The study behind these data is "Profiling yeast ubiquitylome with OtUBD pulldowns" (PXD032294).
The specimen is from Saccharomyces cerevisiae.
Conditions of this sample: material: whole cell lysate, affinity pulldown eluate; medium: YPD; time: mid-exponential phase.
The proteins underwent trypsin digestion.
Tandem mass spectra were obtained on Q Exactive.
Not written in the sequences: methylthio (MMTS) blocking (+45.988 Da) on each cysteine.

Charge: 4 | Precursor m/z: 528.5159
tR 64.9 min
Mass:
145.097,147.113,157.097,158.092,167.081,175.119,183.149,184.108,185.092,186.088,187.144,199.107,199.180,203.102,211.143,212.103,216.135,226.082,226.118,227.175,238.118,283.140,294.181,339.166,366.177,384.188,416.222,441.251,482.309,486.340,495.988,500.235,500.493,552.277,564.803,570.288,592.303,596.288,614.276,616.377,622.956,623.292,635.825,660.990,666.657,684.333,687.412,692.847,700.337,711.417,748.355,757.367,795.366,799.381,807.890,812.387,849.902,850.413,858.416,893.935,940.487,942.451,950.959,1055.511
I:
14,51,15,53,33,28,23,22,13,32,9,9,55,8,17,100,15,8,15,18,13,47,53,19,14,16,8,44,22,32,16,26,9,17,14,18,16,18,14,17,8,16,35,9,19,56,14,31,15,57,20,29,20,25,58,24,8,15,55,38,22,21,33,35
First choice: IPNATTENSKDKQNEFFK
Estimated probability: 0.99
Not ruled out: none found
Share of listed intensity explained: 68% | Bond coverage: 17 of 17 | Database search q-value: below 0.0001 | Order taken from the database: none
Annotated peaks: internal PN at 212.103 | y13++ at 807.890 | y5 at 684.333 | y14++ at 858.416 | internal NA-CO at 158.092 | y2 at 294.181 | y1 at 147.113 | internal PNA at 283.140 | y3 at 441.251 | y15++ at 893.935 | y10++ at 635.825 | y8 at 1055.511 | y16++ at 950.959 | internal NA at 186.088 | y11++ at 692.847 | y12++ at 757.367 | y13-NH3++ at 799.381 | y6 at 812.387 | a2 at 183.149 | internal PN-CO at 184.108 | y7 at 940.487 | y16-NH3++ at 942.451 | y12-H2O++ at 748.355 | y6-NH3 at 795.366 | y17+++ at 666.657 | y4 at 570.288 | y15+++ at 596.288 | y4-H2O at 552.277 | b2 at 211.143 | y9++ at 592.303 | internal PNAT at 384.188 | internal SK at 216.135 | internal PNATTE at 614.276 | internal TT-H2O at 185.092 | internal TT at 203.102 | y14-NH3++ at 849.902